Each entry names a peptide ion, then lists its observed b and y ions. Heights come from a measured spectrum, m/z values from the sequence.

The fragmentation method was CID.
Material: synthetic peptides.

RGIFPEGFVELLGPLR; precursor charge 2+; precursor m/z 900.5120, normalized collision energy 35
327.21 3 b3
385.26 5 y3
442.28 13 y4
452.74 3 b8(2+)
474.28 10 b4
502.27 4 b9(2+)
522.32 1 y9(2+)
555.36 11 y5
566.79 4 b10(2+)
571.34 3 b5
623.33 4 b11(2+)
663.87 8 y12(2+)
668.45 92 y6
700.38 62 b6
708.39 3 b13(2+)
737.41 9 y13(2+)
757.40 8 b7
793.95 2 y14(2+)
797.49 8 y7
813.46 2 b15(2+)
822.46 11 y15(2+)
904.47 6 b8
1003.54 12 b9
1043.62 7 y9
1100.65 100 y10
1132.58 87 b10
1229.69 9 y11
1245.66 25 b11
1326.74 48 y12
1358.75 48 b12
1415.77 32 b13
1473.81 13 y13
1586.89 7 y14
1625.91 13 b15
1643.92 23 y15

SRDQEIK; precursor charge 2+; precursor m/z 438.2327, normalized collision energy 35
147.11 15 y1
244.14 8 b2
260.20 46 y2
308.64 8 b5(2+)
316.67 26 y5(2+)
359.17 22 b3
365.18 4 b6(2+)
389.24 6 y3
394.72 6 y6(2+)
487.23 7 b4
517.30 13 y4
616.27 100 b5
632.33 22 y5
729.35 54 b6

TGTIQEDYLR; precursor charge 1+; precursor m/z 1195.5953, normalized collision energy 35
373.21 3 b4
451.27 100 y3
501.27 2 b5
566.29 38 y4
630.31 5 b6
695.34 5 y5
745.34 9 b7
823.39 7 y6
908.40 8 b8
936.48 11 y7
1021.48 7 b9
1037.53 19 y8
1094.55 9 y9

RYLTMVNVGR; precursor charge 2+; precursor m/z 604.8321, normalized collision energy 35
175.12 10 y1
232.14 5 y2
272.66 3 y5(2+)
320.17 6 b2
331.21 5 y3
333.18 2 b5(2+)
338.18 2 y6(2+)
382.71 4 b6(2+)
388.71 2 y7(2+)
433.26 7 b3
439.73 4 b7(2+)
445.25 12 y4
489.27 8 b8(2+)
517.78 7 b9(2+)
526.78 7 y9(2+)
534.30 14 b4
544.32 17 y5
665.34 31 b5
675.36 16 y6
764.41 37 b6
776.41 35 y7
878.46 53 b7
889.49 60 y8
977.52 30 b8
1034.55 49 b9
1052.56 100 y9

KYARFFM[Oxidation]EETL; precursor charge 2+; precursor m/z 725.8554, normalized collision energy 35
233.15 4 y2
292.17 1 b2
480.74 3 b7(2+)
519.30 4 b4
545.26 6 b8(2+)
609.78 39 b9(2+)
638.27 10 y5
660.31 100 b10(2+)
661.81 3 y10(2+)
666.37 4 b5
785.34 1 y6
813.44 6 b6
960.48 7 b7
1088.51 3 y8
1089.52 4 b8
1159.55 5 y9
1218.56 4 b9
1322.61 7 y10

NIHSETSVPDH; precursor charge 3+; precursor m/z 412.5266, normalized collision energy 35
156.08 15 y1
184.58 10 y3(2+)
226.62 1 b4(2+)
228.13 3 b2
234.12 3 y4(2+)
271.10 3 y2
277.63 3 y5(2+)
291.14 2 b5(2+)
328.16 7 y6(2+)
341.66 8 b6(2+)
365.19 2 b3
368.16 100 y3
385.18 7 b7(2+)
392.68 5 y7(2+)
434.71 23 b8(2+)
436.19 3 y8(2+)
467.22 11 y4
483.24 3 b9(2+)
504.72 8 y9(2+)
540.75 8 b10(2+)
554.26 12 y5
561.26 4 y10(2+)
581.27 5 b5
655.30 9 y6
682.32 5 b6
769.35 7 b7
868.42 1 b8

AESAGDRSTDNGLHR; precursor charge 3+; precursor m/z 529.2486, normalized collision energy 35
201.09 9 b2
288.12 2 b3
298.67 4 y5(2+)
312.18 1 y2
450.22 1 y8(2+)
482.28 3 y4
495.71 2 b10(2+)
585.78 2 y10(2+)
596.33 3 y5
614.29 17 y11(2+)
649.81 16 y12(2+)
693.33 100 y13(2+)
706.31 1 b14(2+)
711.35 1 y6
757.85 2 y14(2+)
990.41 1 b10

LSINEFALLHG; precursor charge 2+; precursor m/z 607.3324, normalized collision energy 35
201.12 11 b2
213.10 22 y2
314.21 2 b3
326.18 18 y3
329.19 1 y6(2+)
393.71 2 y7(2+)
428.25 10 b4
439.27 52 y4
450.73 4 y8(2+)
507.27 81 y9(2+)
510.30 63 y5
550.79 20 y10(2+)
557.29 35 b5
569.82 82 b10(2+)
657.37 97 y6
704.36 9 b6
775.40 10 b7
786.41 52 y7
888.48 7 b8
900.46 100 y8
1001.57 11 b9
1013.54 43 y9
1100.57 18 y10

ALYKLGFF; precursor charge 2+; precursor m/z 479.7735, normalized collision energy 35
166.09 6 y1
185.13 30 b2
313.15 4 y2
348.19 6 b3
370.18 1 y3
387.71 6 y6(2+)
444.25 5 y7(2+)
589.37 3 b5
611.36 8 y5
646.39 3 b6
774.42 100 y6
793.46 12 b7

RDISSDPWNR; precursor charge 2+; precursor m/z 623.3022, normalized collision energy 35
272.14 2 b2
572.29 99 y4
674.31 100 b6
974.47 2 y8
1071.49 1 b9